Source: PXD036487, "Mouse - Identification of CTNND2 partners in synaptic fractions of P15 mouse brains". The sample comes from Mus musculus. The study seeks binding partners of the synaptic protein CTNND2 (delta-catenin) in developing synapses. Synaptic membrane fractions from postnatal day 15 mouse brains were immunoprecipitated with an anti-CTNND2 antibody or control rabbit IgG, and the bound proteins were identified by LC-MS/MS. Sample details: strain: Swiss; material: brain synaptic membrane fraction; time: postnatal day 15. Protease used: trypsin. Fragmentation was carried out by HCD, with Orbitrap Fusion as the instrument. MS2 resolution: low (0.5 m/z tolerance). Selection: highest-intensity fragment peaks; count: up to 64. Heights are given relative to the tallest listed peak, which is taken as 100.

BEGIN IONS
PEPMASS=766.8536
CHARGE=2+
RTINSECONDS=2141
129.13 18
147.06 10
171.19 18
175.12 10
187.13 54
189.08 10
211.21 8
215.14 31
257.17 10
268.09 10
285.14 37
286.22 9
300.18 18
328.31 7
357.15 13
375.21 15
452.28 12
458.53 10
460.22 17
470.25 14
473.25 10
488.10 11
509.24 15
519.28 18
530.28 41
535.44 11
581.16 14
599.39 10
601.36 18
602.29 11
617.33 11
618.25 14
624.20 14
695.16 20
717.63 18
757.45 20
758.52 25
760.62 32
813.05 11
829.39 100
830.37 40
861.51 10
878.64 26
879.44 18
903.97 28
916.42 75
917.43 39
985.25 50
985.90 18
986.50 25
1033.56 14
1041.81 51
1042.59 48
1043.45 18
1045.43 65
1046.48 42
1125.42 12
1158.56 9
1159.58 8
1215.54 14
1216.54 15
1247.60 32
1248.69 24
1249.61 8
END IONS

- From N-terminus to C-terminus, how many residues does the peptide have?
  It has 15 residues.

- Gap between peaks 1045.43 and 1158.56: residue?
  Difference 113.13, in line with leucine or isoleucine (L/I) (residue mass 113.08).

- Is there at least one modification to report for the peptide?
  Nope.

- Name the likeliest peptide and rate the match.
  STEGLESPMAGPSNR (almost certain)

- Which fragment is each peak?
  175.12: y1
473.25: y4
530.28: y5
601.36: y6
829.39: y8
916.42: y9
1045.43: y10
1158.56: y11
1215.54: y12
189.08: b2
375.21: b4
488.10: b5
617.33: b6
171.19: b2-H2O
300.18: b3-H2O
357.15: b4-H2O
470.25: b5-H2O
460.22: a5
599.39: b6-H2O or y12-H2O(2+)
830.37: y8 13C
917.43: y9 13C
1046.48: y10 13C
1159.58: y11 13C

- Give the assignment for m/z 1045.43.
  The signal at m/z 1045.43 is annotated y10: the last 10 residues (ESPMAGPSNR), charge 1+.

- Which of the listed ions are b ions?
  b2, b4, b5 and b6.

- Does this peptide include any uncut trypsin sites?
  Count: 0.